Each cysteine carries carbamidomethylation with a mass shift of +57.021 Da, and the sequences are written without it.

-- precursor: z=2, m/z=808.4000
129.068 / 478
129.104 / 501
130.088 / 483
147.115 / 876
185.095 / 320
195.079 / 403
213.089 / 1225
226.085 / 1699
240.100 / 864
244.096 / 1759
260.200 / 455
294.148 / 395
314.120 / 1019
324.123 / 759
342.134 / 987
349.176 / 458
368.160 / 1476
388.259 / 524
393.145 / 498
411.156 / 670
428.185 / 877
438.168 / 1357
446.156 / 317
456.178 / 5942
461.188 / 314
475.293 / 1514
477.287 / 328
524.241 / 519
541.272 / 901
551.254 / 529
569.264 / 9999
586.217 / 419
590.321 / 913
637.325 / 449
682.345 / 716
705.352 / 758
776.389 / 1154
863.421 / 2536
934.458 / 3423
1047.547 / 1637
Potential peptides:
- (-17.03)-QTENLLASADDSGAIK (confidence 99%)
Elemental formula: C67H110N18O28
Bond coverage: 13 of 15
Precursor neutral mass: 1614.785 Da
Order taken from the database: Q1-T2, G13-A14
Peak annotations:
129.068 / 478 [int(GA)]
129.104 / 501 [y1-H2O]
130.088 / 483 [y1-NH3]
147.115 / 876 [y1]
185.095 / 320 [a2]
195.079 / 403 [b2-H2O]
213.089 / 1225 [b2]
226.085 / 1699 [int(EN-H2O)]
240.100 / 864 [?]
244.096 / 1759 [int(EN)]
260.200 / 455 [y2]
294.148 / 395 [?]
314.120 / 1019 [?]
324.123 / 759 [b3-H2O]
342.134 / 987 [b3]
349.176 / 458 [?]
368.160 / 1476 [?]
388.259 / 524 [y4]
393.145 / 498 [?]
411.156 / 670 [?]
428.185 / 877 [a4]
438.168 / 1357 [b4-H2O]
446.156 / 317 [?]
456.178 / 5942 [b4]
461.188 / 314 [?]
475.293 / 1514 [y5]
477.287 / 328 [?]
524.241 / 519 [?]
541.272 / 901 [a5]
551.254 / 529 [b5-H2O]
569.264 / 9999 [b5]
586.217 / 419 [?]
590.321 / 913 [y6]
637.325 / 449 [?]
682.345 / 716 [b6]
705.352 / 758 [y7]
776.389 / 1154 [y8]
863.421 / 2536 [y9]
934.458 / 3423 [y10]
1047.547 / 1637 [y11]

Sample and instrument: organism=Homo sapiens. The fragmentation method was HCD.